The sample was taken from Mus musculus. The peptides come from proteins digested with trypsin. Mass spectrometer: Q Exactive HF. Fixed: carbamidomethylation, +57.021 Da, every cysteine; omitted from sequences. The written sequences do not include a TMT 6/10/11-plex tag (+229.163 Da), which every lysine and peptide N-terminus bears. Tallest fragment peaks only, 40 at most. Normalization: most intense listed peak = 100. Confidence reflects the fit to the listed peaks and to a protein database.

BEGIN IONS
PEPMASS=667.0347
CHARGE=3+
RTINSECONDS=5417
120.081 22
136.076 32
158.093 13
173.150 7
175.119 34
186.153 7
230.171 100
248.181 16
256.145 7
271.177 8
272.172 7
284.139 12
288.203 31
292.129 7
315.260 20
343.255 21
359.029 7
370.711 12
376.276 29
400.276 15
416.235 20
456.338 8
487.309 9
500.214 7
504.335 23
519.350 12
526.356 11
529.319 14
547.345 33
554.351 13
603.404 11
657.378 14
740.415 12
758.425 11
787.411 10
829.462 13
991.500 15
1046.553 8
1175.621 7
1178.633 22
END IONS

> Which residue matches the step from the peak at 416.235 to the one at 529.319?
For a gap of 113.084, the match is leucine or isoleucine (L/I), with residue mass 113.084.

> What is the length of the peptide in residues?
13 residues in total.

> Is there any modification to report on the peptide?
The answer is no.

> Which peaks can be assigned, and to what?
376.276: y1 | 504.335: y2 | 603.404: y3 | 416.235: b2 | 529.319: b3 | 657.378: b4 | 758.425: b5 | 829.462: b6 | 487.309: y2-NH3 | 740.415: b5-H2O | 120.081: immonium F | 136.076: immonium Y | 230.171: intact tag

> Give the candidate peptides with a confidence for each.
ADLQTAYQEFVQK 99%

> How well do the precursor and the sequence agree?
The theoretical value, m/z 667.0349, yields a relative error of -0.3 ppm.

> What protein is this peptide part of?
Microtubule-associated tumor suppressor 1 homolog (Mtus1, Q5HZI1), residues 919 to 931.